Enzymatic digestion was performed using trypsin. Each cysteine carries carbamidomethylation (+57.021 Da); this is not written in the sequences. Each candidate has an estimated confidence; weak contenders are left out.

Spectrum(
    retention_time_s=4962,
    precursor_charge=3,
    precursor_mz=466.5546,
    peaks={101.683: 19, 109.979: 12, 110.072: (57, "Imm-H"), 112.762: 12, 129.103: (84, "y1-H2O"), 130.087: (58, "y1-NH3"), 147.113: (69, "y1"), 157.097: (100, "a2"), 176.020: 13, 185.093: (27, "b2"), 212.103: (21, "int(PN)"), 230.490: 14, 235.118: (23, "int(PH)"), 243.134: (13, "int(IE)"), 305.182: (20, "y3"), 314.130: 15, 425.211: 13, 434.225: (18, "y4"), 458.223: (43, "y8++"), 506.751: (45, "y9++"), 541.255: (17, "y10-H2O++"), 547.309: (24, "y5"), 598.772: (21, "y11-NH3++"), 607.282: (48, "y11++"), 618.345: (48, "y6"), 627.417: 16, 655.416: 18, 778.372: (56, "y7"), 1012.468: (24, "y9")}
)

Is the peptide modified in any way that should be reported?
None to report.

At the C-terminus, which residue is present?
It is lysine (K).

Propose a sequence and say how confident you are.
1. SPNSPHCAIESAK | confident, 99%

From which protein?
GMP synthase [glutamine-hydrolyzing] (guaA, A0AAE7TR21, Helicobacter pylori), residues 144 to 156.

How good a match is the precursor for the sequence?
m/z (calc) = 466.5541; error = +1.0 ppm.

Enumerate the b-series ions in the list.
b2.

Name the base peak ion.
Peak at m/z 157.097, assigned a2: the first 2 residues (SP), charge 1+, minus CO.